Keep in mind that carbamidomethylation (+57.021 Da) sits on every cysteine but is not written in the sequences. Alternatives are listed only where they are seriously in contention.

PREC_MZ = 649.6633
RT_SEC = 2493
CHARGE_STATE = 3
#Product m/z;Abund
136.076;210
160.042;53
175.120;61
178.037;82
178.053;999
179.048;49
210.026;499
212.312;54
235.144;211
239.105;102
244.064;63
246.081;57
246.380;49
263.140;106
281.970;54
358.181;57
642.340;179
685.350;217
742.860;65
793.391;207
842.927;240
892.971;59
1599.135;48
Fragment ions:
ion	m/z
y1+	175.120
y12++	685.350
y13++	742.860
y14++	793.391
y15++	842.927
b2+	263.140
a2+	235.144
imm(Y)	136.076
Best candidate: YVVTDGEGNTLPCPLRR 0.90
PTMs: only the fixed ones
Molecular formula: C83H135N25O27S
Error: +0.0 ppm
Share of listed intensity explained: 35%
Bonds covered: 5 of 16
Measured neutral mass: 1945.968 Da

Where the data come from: The enzyme used for digestion was trypsin. The peptide ions were fragmented by HCD; the mass spectrometer was Q Exactive.